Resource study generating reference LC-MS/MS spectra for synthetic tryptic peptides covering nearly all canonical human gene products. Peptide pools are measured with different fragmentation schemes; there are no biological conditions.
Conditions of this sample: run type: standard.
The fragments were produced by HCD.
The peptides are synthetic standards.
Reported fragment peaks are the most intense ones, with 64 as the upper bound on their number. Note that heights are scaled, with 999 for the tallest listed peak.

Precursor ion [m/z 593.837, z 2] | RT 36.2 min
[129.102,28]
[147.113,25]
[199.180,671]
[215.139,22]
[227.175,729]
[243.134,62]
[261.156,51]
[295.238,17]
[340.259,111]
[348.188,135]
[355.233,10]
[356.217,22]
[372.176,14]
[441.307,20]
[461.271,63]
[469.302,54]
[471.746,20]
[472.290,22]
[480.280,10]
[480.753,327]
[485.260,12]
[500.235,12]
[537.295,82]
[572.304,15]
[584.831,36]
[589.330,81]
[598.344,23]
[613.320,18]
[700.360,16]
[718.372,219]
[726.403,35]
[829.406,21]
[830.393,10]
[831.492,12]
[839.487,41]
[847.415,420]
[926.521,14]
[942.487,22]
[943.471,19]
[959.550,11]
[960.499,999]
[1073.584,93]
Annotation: 147.113 [y1 +K] | 261.156 [y2 +N] | 348.188 [y3 +S] | 461.271 [y4 +L] | 589.330 [y5 +Q] | 718.372 [y6 +E] | 847.415 [y7 +E] | 960.499 [y8 +L] | 480.753 [y8^2] | 1073.584 [y9 +L] | 537.295 [y9^2] | 227.175 [b2 +LL] | 340.259 [b3 +L] | 469.302 [b4 +E] | 598.344 [b5 +E] | 726.403 [b6 +Q] | 839.487 [b7 +L] | 926.521 [b8 +S] | 129.102 [y1-H2O] | 572.304 [y5-NH3] | 700.360 [y6-H2O] | 829.406 [y7-H2O] | 830.393 [y7-NH3] | 942.487 [y8-H2O] | 943.471 [y8-NH3] | 471.746 [y8-H2O^2] | 199.180 [a2] | 441.307 [a4] | 584.831 [p-H2O^2] | 215.139 [internal LE-CO] | 243.134 [internal LE] | 356.217 [internal LLE] | 372.176 [internal LEE] | 485.260 [internal LLEE] | 500.235 [internal LEEQ]
Leading candidate: LLLEEQLSNK
Confidence in the match: 99%
Formula: C52H91N13O18 | Share of listed intensity explained: 98% | Precursor neutral mass: 1185.659 Da